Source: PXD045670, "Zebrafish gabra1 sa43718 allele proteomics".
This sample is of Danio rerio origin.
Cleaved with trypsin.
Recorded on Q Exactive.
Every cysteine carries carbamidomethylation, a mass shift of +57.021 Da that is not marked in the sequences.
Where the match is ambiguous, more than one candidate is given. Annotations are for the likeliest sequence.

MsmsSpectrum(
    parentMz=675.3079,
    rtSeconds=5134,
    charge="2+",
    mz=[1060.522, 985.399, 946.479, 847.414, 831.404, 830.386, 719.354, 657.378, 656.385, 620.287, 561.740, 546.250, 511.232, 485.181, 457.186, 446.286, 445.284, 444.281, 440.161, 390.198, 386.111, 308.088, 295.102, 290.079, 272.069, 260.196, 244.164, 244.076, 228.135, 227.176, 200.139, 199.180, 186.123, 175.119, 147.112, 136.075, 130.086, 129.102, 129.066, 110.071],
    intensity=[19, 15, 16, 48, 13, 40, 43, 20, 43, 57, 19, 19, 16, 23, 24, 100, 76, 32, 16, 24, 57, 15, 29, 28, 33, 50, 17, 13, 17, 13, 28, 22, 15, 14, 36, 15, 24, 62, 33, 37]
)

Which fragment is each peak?
y1 +K 147.11; y3 +NE 390.20; y5 +TE 620.29; y6 +V 719.35; y7 +Q 847.41; y8 +V 946.48; y9 +N 1060.52; b2 +EC 290.08; y1-18 129.10; y1-17 130.09; y7-17 830.39; b2-18 272.07; b3-18 386.11; b4-18 485.18

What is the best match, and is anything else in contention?
ECNVQVTENEK
Est. probability: 0.90

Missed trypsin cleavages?
Zero missed sites.

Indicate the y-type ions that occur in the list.
y1, y3, y5, y6, y7, y8 and y9.

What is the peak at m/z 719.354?
The peak at m/z 719.354 comes from y6, that is, the last 6 residues (VTENEK), charge 1+.